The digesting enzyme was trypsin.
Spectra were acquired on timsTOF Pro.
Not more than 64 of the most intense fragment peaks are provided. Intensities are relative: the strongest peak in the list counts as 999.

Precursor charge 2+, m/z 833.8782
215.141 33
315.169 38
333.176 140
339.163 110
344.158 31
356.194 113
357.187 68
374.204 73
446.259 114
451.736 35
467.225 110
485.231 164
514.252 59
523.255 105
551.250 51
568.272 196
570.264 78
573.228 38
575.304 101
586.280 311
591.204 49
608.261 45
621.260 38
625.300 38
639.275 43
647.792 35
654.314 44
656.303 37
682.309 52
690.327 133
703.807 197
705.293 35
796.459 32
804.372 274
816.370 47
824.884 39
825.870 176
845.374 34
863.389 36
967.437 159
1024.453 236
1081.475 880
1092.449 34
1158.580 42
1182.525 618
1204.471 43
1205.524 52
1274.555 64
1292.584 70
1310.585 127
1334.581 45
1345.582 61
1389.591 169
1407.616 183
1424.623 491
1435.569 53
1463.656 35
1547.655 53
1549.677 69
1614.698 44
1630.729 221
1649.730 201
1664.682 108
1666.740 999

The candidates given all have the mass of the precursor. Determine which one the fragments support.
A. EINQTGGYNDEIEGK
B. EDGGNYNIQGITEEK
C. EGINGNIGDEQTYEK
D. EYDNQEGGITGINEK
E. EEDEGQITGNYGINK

Result: A, EINQTGGYNDEIEGK. Series b and y, matched ions: 16 for A, 0 for B, 0 for C, 0 for D and 0 for E.

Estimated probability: 0.99
What each peak is: 333.176 y(3) | 446.259 y(4) | 575.304 y(5) | 690.327 y(6) | 804.372 y(7) | 967.437 y(8) | 1024.453 y(9) | 1081.475 y(10) | 1182.525 y(11) | 1310.585 y(12) | 1424.623 y(13) | 485.231 b(4) | 586.280 b(5) | 863.389 b(8) | 1092.449 b(10) | 1334.581 b(12) | 315.169 y(3)-H2O | 1292.584 y(12)-H2O | 703.807 y(13)-H2O 2+ | 339.163 b(3)-H2O | 467.225 b(4)-H2O | 568.272 b(5)-H2O | 682.309 b(7)-H2O | 845.374 b(8)-H2O | 1204.471 b(11)-NH3 | 215.141 a(2) | 1666.740 p | 344.158 internal-NQT | 356.194 internal-INQ